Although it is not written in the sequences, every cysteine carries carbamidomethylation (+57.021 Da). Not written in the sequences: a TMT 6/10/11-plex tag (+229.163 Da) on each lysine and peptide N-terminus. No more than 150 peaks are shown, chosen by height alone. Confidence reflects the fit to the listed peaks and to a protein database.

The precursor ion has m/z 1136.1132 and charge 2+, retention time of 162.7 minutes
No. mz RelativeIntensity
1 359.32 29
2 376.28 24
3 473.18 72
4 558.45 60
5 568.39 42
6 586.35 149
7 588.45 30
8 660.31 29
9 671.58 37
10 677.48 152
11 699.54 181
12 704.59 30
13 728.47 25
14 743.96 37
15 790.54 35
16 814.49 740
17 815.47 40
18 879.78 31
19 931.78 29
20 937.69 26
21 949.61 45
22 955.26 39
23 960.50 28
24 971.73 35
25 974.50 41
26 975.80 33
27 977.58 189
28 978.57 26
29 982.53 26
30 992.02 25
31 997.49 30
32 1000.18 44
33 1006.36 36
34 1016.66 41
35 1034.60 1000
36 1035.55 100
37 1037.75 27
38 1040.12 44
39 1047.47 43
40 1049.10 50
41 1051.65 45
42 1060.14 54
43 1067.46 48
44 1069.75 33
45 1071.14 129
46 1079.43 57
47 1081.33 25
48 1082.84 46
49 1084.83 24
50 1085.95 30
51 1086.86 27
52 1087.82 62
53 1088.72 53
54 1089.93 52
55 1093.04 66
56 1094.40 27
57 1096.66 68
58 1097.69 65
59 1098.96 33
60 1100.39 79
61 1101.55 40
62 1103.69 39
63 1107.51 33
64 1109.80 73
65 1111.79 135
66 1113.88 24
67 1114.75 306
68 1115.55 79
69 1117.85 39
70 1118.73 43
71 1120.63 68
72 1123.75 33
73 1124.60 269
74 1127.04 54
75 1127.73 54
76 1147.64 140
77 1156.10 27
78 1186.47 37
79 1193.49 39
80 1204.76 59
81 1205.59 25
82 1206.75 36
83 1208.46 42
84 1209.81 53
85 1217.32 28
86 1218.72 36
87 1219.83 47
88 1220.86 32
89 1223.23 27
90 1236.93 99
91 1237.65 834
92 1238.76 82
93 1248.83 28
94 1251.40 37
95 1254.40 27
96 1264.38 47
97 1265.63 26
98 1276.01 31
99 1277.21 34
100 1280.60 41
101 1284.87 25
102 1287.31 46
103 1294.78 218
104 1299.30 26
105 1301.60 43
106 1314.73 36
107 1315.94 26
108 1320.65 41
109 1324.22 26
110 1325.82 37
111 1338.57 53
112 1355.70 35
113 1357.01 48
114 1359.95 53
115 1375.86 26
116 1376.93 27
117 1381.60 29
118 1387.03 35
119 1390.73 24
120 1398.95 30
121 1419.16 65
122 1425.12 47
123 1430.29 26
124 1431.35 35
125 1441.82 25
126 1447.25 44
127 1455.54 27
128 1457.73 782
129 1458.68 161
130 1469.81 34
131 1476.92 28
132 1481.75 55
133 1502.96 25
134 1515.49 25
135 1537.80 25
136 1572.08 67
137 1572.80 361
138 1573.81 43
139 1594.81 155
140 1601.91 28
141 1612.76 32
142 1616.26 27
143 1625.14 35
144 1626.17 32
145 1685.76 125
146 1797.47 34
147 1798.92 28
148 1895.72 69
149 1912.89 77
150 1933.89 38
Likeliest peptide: ENLIDYFIPFLPLEYR (0.99)
Molecular formula: C108[13C]4H164N21[15N]O28
Theoretical neutral mass: 2270.2190 Da
Precursor mass error: -3.1 ppm
Matched intensity: 56%
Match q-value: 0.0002
Protein's organism: Homo sapiens
Precursor neutral mass: 2270.212 Da
Order not shown by the fragments: P9-F10, P12-R16
Fragment ions: 359.32 b1 | 473.18 b2 | 558.45 a3 | 568.39 b3-H2O | 586.35 b3 | 660.31 y5-NH3 | 677.48 y5 | 699.54 b4 | 790.54 y6 | 814.49 b5 | 815.47 b5 iso1 | 949.61 a6 | 960.50 b6-NH3 | 977.58 b6 | 978.57 b6 iso1 | 1016.66 y8-H2O | 1034.60 y8 | 1035.55 y8 iso1 | 1096.66 a7 | 1107.51 b7-NH3 | 1124.60 b7 | 1147.64 y9 | 1237.65 b8 | 1238.76 b8 iso1 | 1294.78 y10 | 1457.73 y11 | 1458.68 y11 iso1 | 1481.75 b10 | 1572.80 y12 | 1573.81 y12 iso1 | 1594.81 b11 | 1685.76 y13 | 1798.92 y14

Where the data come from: Source organism: Homo sapiens. Protein digestion was performed with trypsin. Instrument: Orbitrap Fusion Lumos; fragmentation: CID. Fragments were measured at unit resolution, so match them within 0.5 m/z.